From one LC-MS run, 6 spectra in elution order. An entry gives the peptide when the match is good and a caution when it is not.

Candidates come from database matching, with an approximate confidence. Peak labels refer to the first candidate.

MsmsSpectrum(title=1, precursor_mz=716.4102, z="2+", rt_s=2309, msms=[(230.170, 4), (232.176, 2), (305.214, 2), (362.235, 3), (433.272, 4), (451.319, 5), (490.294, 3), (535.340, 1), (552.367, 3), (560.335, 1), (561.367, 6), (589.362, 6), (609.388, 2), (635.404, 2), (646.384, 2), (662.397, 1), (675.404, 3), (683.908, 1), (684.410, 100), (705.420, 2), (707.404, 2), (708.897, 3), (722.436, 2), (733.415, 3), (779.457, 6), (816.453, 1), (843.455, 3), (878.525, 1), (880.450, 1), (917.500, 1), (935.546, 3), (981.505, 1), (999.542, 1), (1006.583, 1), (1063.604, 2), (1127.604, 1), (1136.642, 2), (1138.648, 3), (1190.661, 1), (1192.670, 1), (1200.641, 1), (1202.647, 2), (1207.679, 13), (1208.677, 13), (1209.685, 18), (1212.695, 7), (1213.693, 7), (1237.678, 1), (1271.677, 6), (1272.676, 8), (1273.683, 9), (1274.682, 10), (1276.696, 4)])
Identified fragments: 451.319 is y1, 552.367 is y2, 843.455 is y5, 999.542 is y7, 362.235 is b1, 433.272 is b2, 490.294 is b3, 589.362 is b4, 646.384 is b5, 733.415 is b6, 880.450 is b7, 981.505 is b8, 535.340 is y2-NH3, 635.404 is y3-CH4SO, 722.436 is y4-CH4SO, 779.457 is y5-CH4SO, 878.525 is y6-CH4SO, 935.546 is y7-CH4SO, 1006.583 is y8-CH4SO, 816.453 is b7-CH4SO, 917.500 is b8-CH4SO, 561.367 is a4, 705.420 is a6, 684.410 is parent-CH4SO 2+, 707.404 is parent-H2O 2+, 305.214 is intact tag
Candidates:
  [TMTpro]-GAGVGSM[Oxidation]TK[TMTpro]	highly likely
Modified residues: a TMTpro tag on the N-terminus, oxidation on M7 and a TMTpro tag on K9
Formula: C48[13C]14H108N12[15N]4O19S
Protein match: Small ribosomal subunit protein eS19 (RPS19, P39019)
Location: 69-77
Termini: one end was not made by the enzyme

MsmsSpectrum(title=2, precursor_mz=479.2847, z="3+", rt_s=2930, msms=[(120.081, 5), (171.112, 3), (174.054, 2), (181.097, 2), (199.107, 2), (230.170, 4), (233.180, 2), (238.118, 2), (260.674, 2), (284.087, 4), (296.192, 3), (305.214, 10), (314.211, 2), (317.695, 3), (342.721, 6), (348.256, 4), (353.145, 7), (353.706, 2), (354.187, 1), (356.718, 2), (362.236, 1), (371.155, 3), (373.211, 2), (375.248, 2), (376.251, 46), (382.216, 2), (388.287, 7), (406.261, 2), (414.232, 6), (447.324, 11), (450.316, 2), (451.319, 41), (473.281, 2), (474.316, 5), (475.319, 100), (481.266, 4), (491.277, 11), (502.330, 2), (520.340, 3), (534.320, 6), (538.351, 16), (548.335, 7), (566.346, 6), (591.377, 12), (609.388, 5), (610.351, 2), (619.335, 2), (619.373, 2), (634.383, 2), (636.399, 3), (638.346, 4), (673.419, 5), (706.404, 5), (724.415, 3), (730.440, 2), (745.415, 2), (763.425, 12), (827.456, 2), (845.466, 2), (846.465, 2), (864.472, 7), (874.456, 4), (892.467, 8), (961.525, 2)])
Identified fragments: 451.319 is y1, 538.351 is y2, 609.388 is y3, 706.404 is y4, 353.706 is y4 2+, 763.425 is y5, 382.216 is y5 2+, 864.472 is y6, 961.525 is y7, 481.266 is y7 2+, 376.251 is b1, 475.319 is b2, 673.419 is b4, 730.440 is b5, 827.456 is b6, 520.340 is y2-H2O, 260.674 is y2-H2O 2+, 591.377 is y3-H2O, 296.192 is y3-H2O 2+, 745.415 is y5-H2O, 373.211 is y5-H2O 2+, 846.465 is y6-H2O, 348.256 is a1, 447.324 is a2, 473.281 is parent-H2O 3+, 171.112 is internal-PT-CO, 181.097 is internal-PT-H2O, 199.107 is internal-PT, 353.145 is internal-PTGD[Dehydrated], 305.214 is intact tag
Candidates:
  [TMTpro]-AVPTGD[Dehydrated]ASK[TMTpro]	more likely than not
  [TMTpro]-AVPTGDAS[Dehydrated]K[TMTpro]	less likely
Protein match: Filamin-A (FLNA, P21333)
Location: 1636-1644

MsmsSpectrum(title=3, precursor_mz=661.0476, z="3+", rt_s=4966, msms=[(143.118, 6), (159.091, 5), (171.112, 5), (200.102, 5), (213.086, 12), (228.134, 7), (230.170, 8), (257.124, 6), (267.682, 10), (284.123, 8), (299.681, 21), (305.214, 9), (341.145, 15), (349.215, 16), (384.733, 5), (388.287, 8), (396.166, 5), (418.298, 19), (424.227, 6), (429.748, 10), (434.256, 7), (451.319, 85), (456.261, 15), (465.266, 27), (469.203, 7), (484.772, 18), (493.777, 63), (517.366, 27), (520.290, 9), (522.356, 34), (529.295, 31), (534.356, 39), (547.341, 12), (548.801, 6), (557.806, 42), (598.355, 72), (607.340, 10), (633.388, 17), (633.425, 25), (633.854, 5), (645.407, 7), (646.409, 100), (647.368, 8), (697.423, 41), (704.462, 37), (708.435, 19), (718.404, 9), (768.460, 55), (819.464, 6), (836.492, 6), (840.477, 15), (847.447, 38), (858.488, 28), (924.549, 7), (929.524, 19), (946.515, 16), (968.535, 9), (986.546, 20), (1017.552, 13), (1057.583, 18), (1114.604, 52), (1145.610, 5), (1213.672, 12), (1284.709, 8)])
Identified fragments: 451.319 is y1, 598.355 is y2, 299.681 is y2 2+, 697.423 is y3, 349.215 is y3 2+, 768.460 is y4, 384.733 is y4 2+, 924.549 is y6, 418.298 is b1, 517.366 is b2, 646.409 is b3, 858.488 is b5, 929.524 is b6, 986.546 is b7, 1057.583 is b8, 1114.604 is b9, 1213.672 is b10, 1284.709 is b11, 534.356 is y2-CH4SO, 267.682 is y2-CH4SO 2+, 633.425 is y3-CH4SO, 704.462 is y4-CH4SO, 840.477 is b5-H2O, 968.535 is b7-H2O, 143.118 is internal-VA-CO, 171.112 is internal-VA, 200.102 is internal-AGA, 213.086 is internal-PD, 228.134 is internal-AGV, 257.124 is internal-AGAG, 284.123 is internal-PDA, 341.145 is internal-PDAG, 469.203 is internal-PDAGAG, 305.214 is intact tag
Candidates:
  [TMTpro]-LVEPDAGAGVAVM[Oxidation]K[TMTpro]	almost certain
Modified residues: a TMTpro tag on the N-terminus, oxidation on M13 and a TMTpro tag on K14
Formula: C75[13C]14H151N17[15N]4O26S
Protein match: Enoyl-CoA delta isomerase 1, mitochondrial (ECI1, P42126)
Location: 48-61
Termini: one end was not made by the enzyme

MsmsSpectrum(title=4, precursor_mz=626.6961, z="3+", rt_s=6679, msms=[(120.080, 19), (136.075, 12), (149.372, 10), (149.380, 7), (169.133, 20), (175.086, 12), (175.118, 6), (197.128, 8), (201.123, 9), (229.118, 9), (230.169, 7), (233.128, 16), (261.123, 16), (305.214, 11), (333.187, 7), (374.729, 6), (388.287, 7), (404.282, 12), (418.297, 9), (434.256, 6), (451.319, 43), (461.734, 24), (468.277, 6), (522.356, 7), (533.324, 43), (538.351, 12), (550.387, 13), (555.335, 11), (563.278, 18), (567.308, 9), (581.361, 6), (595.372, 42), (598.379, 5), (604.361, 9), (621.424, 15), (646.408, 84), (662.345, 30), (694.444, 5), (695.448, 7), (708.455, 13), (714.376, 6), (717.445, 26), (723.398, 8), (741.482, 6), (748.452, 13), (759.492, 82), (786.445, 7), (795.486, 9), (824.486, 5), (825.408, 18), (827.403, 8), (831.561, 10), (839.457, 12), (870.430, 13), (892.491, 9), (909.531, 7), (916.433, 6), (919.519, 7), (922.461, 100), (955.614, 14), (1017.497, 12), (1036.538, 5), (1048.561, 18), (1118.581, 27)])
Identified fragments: 175.118 is y1, 333.187 is y3, 563.278 is y5, 662.345 is y6, 825.408 is y7, 922.461 is y8, 461.734 is y8 2+, 1118.581 is y10, 404.282 is b1, 533.324 is b2, 646.408 is b3, 759.492 is b4, 955.614 is b6, 741.482 is b4-H2O, 169.133 is internal-PV-CO, 197.128 is internal-PV, 201.123 is internal-VT, 233.128 is internal-PY-CO, 261.123 is internal-PY, 136.075 is imm Y, 305.214 is intact tag
Candidates:
  [TMTpro]-VEILPVPYVTEASR at M+1	almost certain
Modified residues: a TMTpro tag on the N-terminus
Formula: C80[13C]7H142N18[15N]2O25
Protein match: Chondroitin sulfate synthase 2 (CHPF, Q8IZ52)
Location: 494-507

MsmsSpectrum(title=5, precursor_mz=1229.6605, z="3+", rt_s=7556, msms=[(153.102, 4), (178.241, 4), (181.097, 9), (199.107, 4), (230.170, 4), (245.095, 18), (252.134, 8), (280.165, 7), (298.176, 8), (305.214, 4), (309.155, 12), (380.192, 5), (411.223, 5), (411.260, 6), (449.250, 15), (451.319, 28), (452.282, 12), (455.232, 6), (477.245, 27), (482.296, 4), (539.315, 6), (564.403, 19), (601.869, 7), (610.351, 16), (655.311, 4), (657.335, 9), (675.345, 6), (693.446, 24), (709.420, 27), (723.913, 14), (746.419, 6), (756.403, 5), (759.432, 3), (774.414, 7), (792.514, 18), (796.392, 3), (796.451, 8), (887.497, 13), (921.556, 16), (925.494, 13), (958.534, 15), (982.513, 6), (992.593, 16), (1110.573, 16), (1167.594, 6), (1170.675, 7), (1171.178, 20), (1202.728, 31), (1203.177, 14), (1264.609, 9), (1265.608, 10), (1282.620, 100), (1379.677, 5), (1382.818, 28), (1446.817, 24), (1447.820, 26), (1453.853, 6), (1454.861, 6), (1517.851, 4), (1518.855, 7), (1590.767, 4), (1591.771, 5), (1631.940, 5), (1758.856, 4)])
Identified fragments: 451.319 is y1, 564.403 is y2, 693.446 is y3, 792.514 is y4, 921.556 is y5, 992.593 is y6, 1202.728 is y8, 601.869 is y8 2+, 452.282 is b1, 539.315 is b2, 610.351 is b3, 709.420 is b4, 796.451 is b5, 925.494 is b6, 982.513 is b7, 1110.573 is b8, 1167.594 is b9, 1282.620 is b10, 1379.677 is b11, 1590.767 is b14, 1264.609 is b10-H2O, 181.097 is internal-PT-H2O, 199.107 is internal-PT, 252.134 is internal-PPG, 280.165 is internal-PTV-H2O, 298.176 is internal-PTV, 309.155 is internal-PPGG, 411.223 is internal-PLAE, 411.260 is internal-PTVL, 482.296 is internal-PTVLA, 305.214 is intact tag, 1265.608 is b10-H2O isotope, 1591.771 is b14 isotope
Candidates:
  [TMTpro]-FSAVSEGQGDPPGGLAPTVLAPMPLAEVELK[TMTpro] at M+1	highly likely
Modified residues: a TMTpro tag on the N-terminus and a TMTpro tag on K31
Formula: C154[13C]14H271N35[15N]4O50S
Protein match: GRIP1-associated protein 1 (GRIPAP1, Q4V328)
Location: 165-195

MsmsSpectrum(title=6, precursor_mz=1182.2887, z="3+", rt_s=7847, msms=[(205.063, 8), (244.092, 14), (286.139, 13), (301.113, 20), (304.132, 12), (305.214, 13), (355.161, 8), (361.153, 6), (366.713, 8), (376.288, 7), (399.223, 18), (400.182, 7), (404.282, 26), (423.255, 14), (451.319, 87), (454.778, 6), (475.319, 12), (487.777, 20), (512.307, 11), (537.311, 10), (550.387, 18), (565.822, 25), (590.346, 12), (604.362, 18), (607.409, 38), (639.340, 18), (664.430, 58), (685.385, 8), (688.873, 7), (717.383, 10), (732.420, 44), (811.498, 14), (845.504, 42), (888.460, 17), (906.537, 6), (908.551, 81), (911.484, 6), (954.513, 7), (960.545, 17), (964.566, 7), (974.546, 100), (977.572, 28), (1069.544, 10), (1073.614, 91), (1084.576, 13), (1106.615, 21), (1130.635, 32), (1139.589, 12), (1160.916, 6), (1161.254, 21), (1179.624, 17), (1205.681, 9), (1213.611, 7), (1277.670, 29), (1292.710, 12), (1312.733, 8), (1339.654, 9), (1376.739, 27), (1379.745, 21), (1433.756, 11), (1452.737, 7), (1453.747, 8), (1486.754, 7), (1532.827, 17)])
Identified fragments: 451.319 is y1, 550.387 is y2, 607.409 is y3, 664.430 is y4, 811.498 is y5, 1084.576 is y7, 1213.611 is y8, 1486.754 is y11, 404.282 is b1, 475.319 is b2, 604.362 is b3, 732.420 is b4, 845.504 is b5, 974.546 is b6, 1073.614 is b7, 1130.635 is b8, 1277.670 is b9, 1376.739 is b10, 1433.756 is b11, 1532.827 is b12, 1312.733 is b10-CH4SO, 376.288 is a1, 205.063 is internal-GM[Oxidation], 244.092 is internal-NE, 286.139 is internal-EVG, 301.113 is internal-NEG, 304.132 is internal-VGM[Oxidation], 361.153 is internal-GM[Oxidation]VG, 399.223 is internal-LEVG, 400.182 is internal-GVNE, 305.214 is intact tag
Candidates:
  [TMTpro]-VAEQLEVGM[Oxidation]VGVNEGLISSVEC[Carbamidomethyl]P[Oxidation]FGGVK[TMTpro]	more likely than not

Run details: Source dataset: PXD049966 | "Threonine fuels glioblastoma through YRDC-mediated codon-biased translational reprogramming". Sample source (organism): Homo sapiens. The sample: strain: GSC456; material: glioblastoma stem cells; health: glioblastoma; fraction: 04. The proteins had been digested by trypsin. Precursors were fragmented using HCD; instrument: Orbitrap Fusion Lumos.